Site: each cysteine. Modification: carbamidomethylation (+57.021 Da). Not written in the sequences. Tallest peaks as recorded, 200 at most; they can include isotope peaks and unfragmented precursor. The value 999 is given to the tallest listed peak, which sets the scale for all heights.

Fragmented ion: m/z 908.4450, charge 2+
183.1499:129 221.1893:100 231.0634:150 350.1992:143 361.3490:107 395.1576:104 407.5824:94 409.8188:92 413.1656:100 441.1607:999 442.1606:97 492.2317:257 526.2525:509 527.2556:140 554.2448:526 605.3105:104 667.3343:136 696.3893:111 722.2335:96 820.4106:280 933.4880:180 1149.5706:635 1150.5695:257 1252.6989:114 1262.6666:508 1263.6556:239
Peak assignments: 492.23: y4, 605.31: y5, 820.41: y7, 933.49: y8, 1149.57: y10, 1262.67: y11, 441.16: b4, 554.24: b5, 667.33: b6, 413.17: a4, 526.25: a5, 231.06: internal-DD, 442.16: b4 13C, 527.26: a5 13C, 1150.57: y10 13C
ID: (pyro)-QVDDILSELSQLSEEK (confidence 90%)
Modifications: cyclisation to pyroglutamate on the N-terminus
Neutral mass: 1814.875 Da

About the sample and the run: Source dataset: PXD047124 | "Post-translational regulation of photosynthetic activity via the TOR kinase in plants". The specimen is from Nicotiana benthamiana. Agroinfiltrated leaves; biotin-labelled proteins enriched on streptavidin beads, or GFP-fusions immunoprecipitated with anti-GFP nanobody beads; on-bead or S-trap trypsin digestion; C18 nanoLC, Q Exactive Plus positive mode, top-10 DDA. The sample: material: leaf; treatment: biotin labelling; extract: streptavidin enrichment of biotinylated proteins. The proteins had been digested by trypsin. Fragmentation method: HCD.